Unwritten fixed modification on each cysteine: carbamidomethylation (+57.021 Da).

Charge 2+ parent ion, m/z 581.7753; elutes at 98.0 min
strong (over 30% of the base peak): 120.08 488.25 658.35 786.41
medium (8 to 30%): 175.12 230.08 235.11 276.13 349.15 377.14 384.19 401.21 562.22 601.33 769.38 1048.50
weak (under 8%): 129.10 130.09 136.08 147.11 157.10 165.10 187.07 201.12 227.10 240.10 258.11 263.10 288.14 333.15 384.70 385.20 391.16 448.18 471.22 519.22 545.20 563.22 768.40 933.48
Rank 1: [Carbamyl]-ADFQGISPER
Est. probability: 0.99
Other possibilities: none
Modifications: carbamylation on the N-terminus; Formula: C49H75N15O18; Monoisotopic mass: 1161.5415 Da; Source protein: Dolichyl-diphosphooligosaccharide--protein glycosyltransferase subunit DAD1 (DAD1, P61803); Position in protein: 83-92; Protein's organism: Homo sapiens
Assignments:
y6+: 658.35
y4+: 488.25
imm F: 120.08
y7+: 786.41
y3+: 401.21
b2+: 230.08
y7-NH3+: 769.38
y1+: 175.12
b5+: 562.22
y5+: 601.33
FQ internal: 276.13
DF-CO internal: 235.11
b3+: 377.14
y3-NH3+: 384.19
a3+: 349.15
y9+: 1048.50
y8+: 933.48
y7-H2O++: 384.70
y4-NH3+: 471.22
DF internal: 263.10
FQG internal: 333.15
y7-H2O+: 768.40
DFQ internal: 391.16
y7-NH3++: 385.20
b5-NH3+: 545.20
IS internal: 201.12
DFQG internal: 448.18
PE internal: 227.10

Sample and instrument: Sample from Homo sapiens. Conditions of this sample: run type: fraction series; strain: HEK293; material: cells; dose: 250 µg peptide; fraction: 01. Enzyme used for proteolysis: trypsin. Note that fragmentation was by HCD.